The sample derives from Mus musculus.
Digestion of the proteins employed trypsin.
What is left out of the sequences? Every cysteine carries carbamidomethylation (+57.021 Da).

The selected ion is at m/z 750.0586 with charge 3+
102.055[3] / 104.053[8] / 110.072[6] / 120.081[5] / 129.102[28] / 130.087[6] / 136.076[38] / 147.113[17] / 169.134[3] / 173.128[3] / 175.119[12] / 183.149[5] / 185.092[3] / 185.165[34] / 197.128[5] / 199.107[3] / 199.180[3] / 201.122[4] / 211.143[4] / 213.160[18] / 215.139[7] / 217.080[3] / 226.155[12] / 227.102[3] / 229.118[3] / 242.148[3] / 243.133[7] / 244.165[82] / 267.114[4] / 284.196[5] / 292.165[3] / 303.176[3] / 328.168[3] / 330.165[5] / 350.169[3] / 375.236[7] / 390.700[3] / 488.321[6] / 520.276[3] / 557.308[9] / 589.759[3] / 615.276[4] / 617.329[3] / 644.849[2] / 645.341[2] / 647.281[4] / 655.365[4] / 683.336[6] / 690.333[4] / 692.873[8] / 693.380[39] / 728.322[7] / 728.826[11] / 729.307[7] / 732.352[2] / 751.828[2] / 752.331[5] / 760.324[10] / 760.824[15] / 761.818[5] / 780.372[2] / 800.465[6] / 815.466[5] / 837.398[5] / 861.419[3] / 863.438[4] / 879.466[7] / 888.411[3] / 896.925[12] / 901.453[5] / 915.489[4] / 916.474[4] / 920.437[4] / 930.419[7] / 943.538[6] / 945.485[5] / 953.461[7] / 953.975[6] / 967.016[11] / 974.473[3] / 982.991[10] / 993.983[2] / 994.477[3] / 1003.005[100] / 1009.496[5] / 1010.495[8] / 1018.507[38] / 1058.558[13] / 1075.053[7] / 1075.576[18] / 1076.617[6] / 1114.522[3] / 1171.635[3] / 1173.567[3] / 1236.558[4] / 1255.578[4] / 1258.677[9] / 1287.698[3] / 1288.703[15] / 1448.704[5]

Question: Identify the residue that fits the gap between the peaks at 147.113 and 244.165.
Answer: Spacing 97.052 -> proline (P), residue mass 97.053.

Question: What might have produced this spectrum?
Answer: VLAYFRPIDEEDATLRDPK
Assignment confidence: high, 99%
Competing matches: none found

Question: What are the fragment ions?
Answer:
ion	m/z
b17++	1003.005
y2	244.165
y17++	1018.507
Imm-Y	136.076
a2	185.165
y1-H2O	129.102
b2	213.160
y1	147.113
b9-NH3	1058.558
y2-H2O	226.155
y16++	982.991
int(TL)	215.139
y18++	1075.053
y7	800.465
y1-NH3	130.087
b8-NH3	943.538
int(PI-CO)	183.149
Imm-F	120.081
int(TL-H2O)	197.128
b3	284.196
y15++	901.453
b12	1448.704
y17-H2O++	1009.496
b16++	945.485
y8	915.489
int(PI)	211.143
int(ID-CO)	201.122
y10	1173.567
int(ID)	229.118
Imm-E	102.055
y16-NH3++	974.473
Looks chimeric with: LESLDQNNVLSIR (2+), giving y1 175.119, b2 243.133, b3 330.165, y3 375.236, y4 488.321, y10 1171.635, y11 1258.677